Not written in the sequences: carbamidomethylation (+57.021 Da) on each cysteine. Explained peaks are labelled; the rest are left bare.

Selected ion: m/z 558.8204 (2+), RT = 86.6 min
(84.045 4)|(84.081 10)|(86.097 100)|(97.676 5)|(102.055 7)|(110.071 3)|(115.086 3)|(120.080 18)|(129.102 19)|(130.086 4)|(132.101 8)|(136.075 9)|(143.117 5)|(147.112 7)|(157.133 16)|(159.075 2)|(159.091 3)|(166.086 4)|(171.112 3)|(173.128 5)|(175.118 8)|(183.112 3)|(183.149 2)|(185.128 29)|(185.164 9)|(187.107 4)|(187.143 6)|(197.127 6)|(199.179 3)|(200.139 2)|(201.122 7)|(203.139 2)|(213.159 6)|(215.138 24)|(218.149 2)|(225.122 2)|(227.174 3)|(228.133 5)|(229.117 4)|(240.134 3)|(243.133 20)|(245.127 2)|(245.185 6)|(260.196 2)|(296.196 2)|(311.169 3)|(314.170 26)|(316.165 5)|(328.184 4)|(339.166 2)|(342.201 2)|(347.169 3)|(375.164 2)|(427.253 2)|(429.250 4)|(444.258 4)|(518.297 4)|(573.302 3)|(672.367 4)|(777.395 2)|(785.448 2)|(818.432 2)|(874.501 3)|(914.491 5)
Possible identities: unidentified

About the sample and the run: Digestion enzyme: trypsin. Recorded with HCD fragmentation (instrument: Q Exactive Plus).